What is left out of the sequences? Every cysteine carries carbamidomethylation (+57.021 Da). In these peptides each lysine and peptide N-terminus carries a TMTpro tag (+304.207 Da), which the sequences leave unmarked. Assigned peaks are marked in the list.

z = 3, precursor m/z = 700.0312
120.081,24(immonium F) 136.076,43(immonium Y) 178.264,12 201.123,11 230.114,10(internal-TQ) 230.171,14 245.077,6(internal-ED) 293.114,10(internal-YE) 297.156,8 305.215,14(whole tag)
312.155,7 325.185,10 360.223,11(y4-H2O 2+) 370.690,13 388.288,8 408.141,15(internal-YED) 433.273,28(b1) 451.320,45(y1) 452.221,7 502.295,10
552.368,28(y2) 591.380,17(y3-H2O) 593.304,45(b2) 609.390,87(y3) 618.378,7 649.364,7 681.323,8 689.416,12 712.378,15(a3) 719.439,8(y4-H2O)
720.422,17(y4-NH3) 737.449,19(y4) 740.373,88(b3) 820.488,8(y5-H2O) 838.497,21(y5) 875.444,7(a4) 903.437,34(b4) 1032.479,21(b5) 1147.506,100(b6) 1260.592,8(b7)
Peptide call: QCFYEDITQGTK (high, 99%)
PTMs: only the fixed ones; Elemental formula: C80[13C]14H146N18[15N]4O29S; Calculated mass: 2097.0698 Da; Bond coverage: 11 of 11; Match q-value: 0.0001; From protein: Transmembrane emp24 domain-containing protein 7 (Tmed7, D3YZZ5); Protein positions: 47-58; Species: Mus musculus; Order not fixed by the main ion series: none

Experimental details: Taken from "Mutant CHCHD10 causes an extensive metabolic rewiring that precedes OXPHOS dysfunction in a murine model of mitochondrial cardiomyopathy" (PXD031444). Species: Mus musculus. Digestion of the proteins employed trypsin. Instrument used: Orbitrap Fusion Lumos. Fragmentation used: HCD.